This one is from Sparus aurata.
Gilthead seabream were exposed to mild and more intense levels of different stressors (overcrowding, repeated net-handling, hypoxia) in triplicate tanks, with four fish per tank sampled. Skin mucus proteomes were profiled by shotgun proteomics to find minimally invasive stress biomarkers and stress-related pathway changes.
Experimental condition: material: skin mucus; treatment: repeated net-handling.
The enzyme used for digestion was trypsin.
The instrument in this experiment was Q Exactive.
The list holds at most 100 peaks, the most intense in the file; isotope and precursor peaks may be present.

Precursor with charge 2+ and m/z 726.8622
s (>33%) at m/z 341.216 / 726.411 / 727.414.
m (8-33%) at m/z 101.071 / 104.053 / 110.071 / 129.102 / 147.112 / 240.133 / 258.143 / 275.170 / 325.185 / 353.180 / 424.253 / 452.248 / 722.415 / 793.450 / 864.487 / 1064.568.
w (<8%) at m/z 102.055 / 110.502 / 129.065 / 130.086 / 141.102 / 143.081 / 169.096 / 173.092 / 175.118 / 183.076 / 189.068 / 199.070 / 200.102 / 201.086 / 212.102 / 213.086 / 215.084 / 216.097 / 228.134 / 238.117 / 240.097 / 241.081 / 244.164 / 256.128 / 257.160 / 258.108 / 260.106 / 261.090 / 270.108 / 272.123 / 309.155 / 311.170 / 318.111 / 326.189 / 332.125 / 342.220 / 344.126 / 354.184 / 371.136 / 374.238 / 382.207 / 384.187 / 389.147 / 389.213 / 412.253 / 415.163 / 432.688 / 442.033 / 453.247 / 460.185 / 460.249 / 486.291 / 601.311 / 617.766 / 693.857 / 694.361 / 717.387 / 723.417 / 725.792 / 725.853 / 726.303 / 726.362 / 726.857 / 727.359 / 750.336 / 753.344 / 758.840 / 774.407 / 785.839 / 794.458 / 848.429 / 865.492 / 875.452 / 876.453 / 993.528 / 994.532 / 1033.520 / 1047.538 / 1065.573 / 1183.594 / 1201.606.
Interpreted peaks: 147.112 y_1+, 244.164 y_2+, 341.216 y_3+, 412.253 y_4+, 722.415 y_8+, 793.450 y_9+, 864.487 y_10+, 993.528 y_11+, 1064.568 y_12+, 129.065 b_2+, 260.106 b_3+, 389.147 b_4+, 460.185 b_5+, 129.102 y_1-H2O+, 130.086 y_1-NH3+, 1047.538 y_12-NH3+, 371.136 b_4-H2O+, 101.071 a_2+, 726.857 prec++, 240.133 int. AAP, 272.123 int. AEA, 311.170 int. AAPA, 318.111 int. GME, 332.125 int. MEA, 382.207 int. PAAAA, 102.055 immonium E, 104.053 immonium M, 342.220 y_3+ 13C, 723.417 y_8+ 13C, 727.359 prec++ 13C, 794.458 y_9+ 13C, 865.492 y_10+ 13C, 994.532 y_11+ 13C, 1065.573 y_12+ 13C
Match: AGMEAEAAPAAAAPPK
Certainty: high, 99%
Alternatives: n/a
Formula: C62H101N17O21S; Explained intensity: 36%; Cleavages seen: 11 of 15; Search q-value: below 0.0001; Protein's organism: Sparus aurata